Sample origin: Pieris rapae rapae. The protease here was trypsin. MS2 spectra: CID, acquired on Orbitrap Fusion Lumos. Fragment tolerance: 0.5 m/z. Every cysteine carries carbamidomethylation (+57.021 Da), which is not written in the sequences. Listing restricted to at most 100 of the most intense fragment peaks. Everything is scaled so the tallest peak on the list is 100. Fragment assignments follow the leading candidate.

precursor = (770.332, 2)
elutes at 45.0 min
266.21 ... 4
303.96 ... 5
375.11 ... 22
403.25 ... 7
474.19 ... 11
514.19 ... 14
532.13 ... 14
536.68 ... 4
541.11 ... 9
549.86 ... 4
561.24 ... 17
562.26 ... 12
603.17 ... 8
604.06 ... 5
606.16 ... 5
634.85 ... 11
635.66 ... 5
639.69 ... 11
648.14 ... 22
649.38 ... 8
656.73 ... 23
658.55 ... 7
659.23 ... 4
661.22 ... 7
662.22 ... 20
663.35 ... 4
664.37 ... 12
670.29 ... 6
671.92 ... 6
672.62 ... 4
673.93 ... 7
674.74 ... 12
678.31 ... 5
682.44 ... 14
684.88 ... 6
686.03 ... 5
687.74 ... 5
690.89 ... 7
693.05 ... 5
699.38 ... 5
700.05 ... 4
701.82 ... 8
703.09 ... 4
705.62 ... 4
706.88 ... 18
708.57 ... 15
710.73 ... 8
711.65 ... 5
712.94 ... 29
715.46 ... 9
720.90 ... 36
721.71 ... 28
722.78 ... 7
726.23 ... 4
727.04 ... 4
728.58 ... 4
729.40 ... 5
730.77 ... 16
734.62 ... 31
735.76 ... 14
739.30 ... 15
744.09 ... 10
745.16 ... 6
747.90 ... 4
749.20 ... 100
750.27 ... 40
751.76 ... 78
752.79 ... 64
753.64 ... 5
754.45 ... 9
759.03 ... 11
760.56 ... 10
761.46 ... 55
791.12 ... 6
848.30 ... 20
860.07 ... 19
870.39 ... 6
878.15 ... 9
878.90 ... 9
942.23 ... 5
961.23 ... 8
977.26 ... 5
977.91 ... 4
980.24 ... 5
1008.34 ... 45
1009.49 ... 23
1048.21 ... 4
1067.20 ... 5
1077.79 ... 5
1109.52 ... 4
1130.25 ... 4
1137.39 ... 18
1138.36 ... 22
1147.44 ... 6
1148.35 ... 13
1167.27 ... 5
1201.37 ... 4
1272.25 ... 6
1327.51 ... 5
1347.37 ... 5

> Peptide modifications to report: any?
No, none.

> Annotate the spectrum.
303.96 [y2 +ER]; 375.11 [y3 +A]; 474.19 [y4 +V]; 561.24 [y5 +S]; 662.22 [y6 +T]; 749.20 [y7 +S]; 848.30 [y8 +V]; 1008.34 [y9 +C]; 1137.39 [y10 +E]; 648.14 [y12(2+) +GT]; 712.94 [y13(2+) +E]; 532.13 [b5]; 791.12 [b7 +CV]; 878.15 [b8 +S]; 514.19 [b5-H2O]; 961.23 [b9-H2O]; 1048.21 [b10-H2O]; 1147.44 [b11-H2O]; 1347.37 [b13-H2O]; 761.46 [precursor-H2O(2+)]; 663.35 [y6+i]; 750.27 [y7+i]; 1009.49 [y9+i]

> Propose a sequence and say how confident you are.
DEGTECVSTSVAER
Match confidence: very high, 99%

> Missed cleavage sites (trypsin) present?
Missed sites: 0.

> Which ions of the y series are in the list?
y2, y3, y4, y5, y6, y7, y8, y9, y10, y12 and y13.

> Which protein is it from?
EF-hand domain-containing family member C2 (PIBRA_LOCUS4437, A0A9P0T9W5, Pieris brassicae), residues 267 to 280 (other genes whose proteins hold it: 1).